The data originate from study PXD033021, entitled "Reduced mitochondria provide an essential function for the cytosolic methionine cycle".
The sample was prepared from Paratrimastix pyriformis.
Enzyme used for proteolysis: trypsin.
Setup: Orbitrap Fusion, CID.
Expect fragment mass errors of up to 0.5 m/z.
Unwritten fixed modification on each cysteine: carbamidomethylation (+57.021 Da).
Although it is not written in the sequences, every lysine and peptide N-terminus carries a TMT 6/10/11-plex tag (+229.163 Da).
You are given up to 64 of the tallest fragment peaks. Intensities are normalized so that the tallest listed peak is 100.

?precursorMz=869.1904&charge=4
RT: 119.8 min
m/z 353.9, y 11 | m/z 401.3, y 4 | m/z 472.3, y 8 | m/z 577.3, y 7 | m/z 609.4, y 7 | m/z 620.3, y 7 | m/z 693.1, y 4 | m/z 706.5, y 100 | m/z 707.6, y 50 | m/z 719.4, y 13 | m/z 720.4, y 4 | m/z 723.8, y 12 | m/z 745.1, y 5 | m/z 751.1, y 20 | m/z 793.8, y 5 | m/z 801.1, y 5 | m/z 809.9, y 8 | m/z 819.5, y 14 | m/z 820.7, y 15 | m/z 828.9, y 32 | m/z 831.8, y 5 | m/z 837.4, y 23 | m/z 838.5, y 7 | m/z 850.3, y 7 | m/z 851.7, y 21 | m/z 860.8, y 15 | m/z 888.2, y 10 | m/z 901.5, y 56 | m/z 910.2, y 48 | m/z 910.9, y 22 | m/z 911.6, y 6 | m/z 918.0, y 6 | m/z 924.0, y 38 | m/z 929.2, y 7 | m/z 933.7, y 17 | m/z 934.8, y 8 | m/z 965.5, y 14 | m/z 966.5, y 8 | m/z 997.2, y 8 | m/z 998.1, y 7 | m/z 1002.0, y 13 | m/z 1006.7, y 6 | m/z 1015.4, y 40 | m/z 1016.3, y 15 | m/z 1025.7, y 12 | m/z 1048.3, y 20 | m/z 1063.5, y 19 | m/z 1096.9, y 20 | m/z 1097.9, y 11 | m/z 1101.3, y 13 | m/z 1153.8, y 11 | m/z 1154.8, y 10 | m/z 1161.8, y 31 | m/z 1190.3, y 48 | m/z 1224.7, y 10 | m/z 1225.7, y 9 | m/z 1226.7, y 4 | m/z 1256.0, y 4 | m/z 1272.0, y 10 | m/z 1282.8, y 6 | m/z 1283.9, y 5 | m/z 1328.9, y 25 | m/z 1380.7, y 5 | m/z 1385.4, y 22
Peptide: TTGMVMDSGDGVTHTVPIYEGYNLPHAILR
Posterior probability: 0.99
Could also be: none close
Elemental formula: C150[13C]4H242N39[15N]O47S2 | Explained intensity: 55% | Bonds covered: 18 of 29 | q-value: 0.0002 | Protein match: Actin 2 (PAPYR_5869, A0ABQ8UGT6) | Position in protein: 235-264 | Taxon: Paratrimastix pyriformis
Assigned peaks:
y6	706.5
y6 13C	707.6
b16 2+	910.2
b18 2+	1015.4
y14 2+	828.9
y23 3+	837.4
b15-H2O 2+	851.7
y20 3+	751.1
b19 2+ or y19 2+	1096.9
y8	933.7
b15 2+	860.8
b7	965.5
y7	819.5
b5	719.4
y6 2+	353.9
y10	1153.8
b10	1224.7
y10 13C	1154.8
b10 13C	1225.7
b7 13C	966.5
y8 13C	934.8
y4	472.3
b14 2+	809.9
y17 2+	997.2
y10 2+	577.3
b4	620.3
y5	609.4
y11	1282.8
y11 13C	1283.9
b12	1380.7
y3	401.3
b5 13C	720.4